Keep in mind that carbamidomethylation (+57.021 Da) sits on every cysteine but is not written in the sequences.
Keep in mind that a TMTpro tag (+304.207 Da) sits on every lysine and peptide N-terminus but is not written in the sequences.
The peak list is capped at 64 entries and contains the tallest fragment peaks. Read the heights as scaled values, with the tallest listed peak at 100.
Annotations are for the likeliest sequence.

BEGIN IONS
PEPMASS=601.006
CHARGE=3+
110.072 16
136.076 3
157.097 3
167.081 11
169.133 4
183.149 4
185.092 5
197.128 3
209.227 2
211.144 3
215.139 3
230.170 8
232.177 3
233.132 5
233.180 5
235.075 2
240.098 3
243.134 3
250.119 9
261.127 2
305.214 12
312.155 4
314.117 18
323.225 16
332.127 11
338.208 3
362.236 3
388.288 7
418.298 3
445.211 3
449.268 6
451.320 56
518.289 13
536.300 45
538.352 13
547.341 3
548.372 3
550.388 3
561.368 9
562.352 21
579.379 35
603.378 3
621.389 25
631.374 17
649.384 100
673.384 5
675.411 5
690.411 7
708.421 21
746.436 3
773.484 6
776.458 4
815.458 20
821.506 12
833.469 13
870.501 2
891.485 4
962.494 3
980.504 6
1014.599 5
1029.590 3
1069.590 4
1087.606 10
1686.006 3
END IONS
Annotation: {"157.097": "int PS-CO", "167.081": "int PS-H2O", "183.149": "int LP-CO", "185.092": "int PS", "211.144": "int LP", "215.139": "int LE-CO", "233.132": "int M(ox)L-CO", "235.075": "int SM(ox)", "243.134": "int LE", "261.127": "int M(ox)L", "305.214": "tag ion", "314.117": "int PSM(ox)-H2O", "332.127": "int PSM(ox)", "362.236": "b1", "445.211": "int LPSM(ox)", "449.268": "b2", "451.320": "y1", "518.289": "b3-H2O", "536.300": "b3", "561.368": "y2-H2O", "562.352": "y2-NH3", "579.379": "y2", "621.389": "a4", "631.374": "b4-H2O", "649.384": "b4", "690.411": "y3-H2O", "708.421": "y3", "746.436": "b5", "815.458": "b6-H2O", "821.506": "y4", "833.469": "b6", "962.494": "b7-H2O", "980.504": "b7", "1029.590": "b8-CH4SO"}
Rank 1: GSSLPSM(ox)LEQK (confident)
Modifications: oxidation on M7 | Taxon: Python bivittatus

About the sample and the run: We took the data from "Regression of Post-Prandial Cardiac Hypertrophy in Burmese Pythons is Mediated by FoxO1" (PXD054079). The sample was prepared from Python bivittatus. The sample: material: heart ventricle tissue; mixed: pooled feeding timepoints (TMT multiplex). Cleaved with trypsin. Analysis was carried out on Q Exactive HF-X. Peaks come from MaxQuant's processed lists, in which most multiply charged fragments are given as 1+.